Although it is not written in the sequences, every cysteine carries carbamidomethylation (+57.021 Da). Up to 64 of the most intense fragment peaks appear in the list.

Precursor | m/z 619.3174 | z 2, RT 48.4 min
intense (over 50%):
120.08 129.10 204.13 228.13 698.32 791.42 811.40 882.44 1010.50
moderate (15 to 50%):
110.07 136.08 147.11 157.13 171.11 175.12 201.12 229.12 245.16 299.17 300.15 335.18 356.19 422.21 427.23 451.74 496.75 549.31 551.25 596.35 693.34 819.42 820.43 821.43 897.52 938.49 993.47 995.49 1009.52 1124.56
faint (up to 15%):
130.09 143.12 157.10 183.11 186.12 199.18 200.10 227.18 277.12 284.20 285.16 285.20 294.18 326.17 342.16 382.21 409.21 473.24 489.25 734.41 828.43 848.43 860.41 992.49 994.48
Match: AGVQAIFESMGK
Est. probability: 0.99
Chemical formula: C54H88N14O17S | Matched intensity: 54% | Measured neutral mass: 1236.620 Da | Peptide ends: one end was not made by the enzyme
Peak annotations: 120.08 is immonium F | 129.10 is y1-H2O | 130.09 is y1-NH3 | 147.11 is y1 | 157.10 is int GV | 186.12 is y2-H2O | 200.10 is int QA | 204.13 is y2 | 228.13 is b3 | 277.12 is int FE | 285.16 is int GVQ | 299.17 is int VQA | 335.18 is y3 | 356.19 is b4 | 422.21 is y4 | 427.23 is b5 | 496.75 is y9-H2O^2 | 551.25 is y5 | 698.32 is y6 | 811.40 is y7 | 882.44 is y8 | 992.49 is y9-H2O | 993.47 is y9-NH3 | 1010.50 is y9

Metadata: The biological material was derived from Scophthalmus maximus. Sample details: material: liver lipid droplets; time: 48 hours post-injection; treatment: PBS injection (control). Protease for the digest: trypsin. Note that the data were acquired on Q Exactive HF with HCD fragmentation.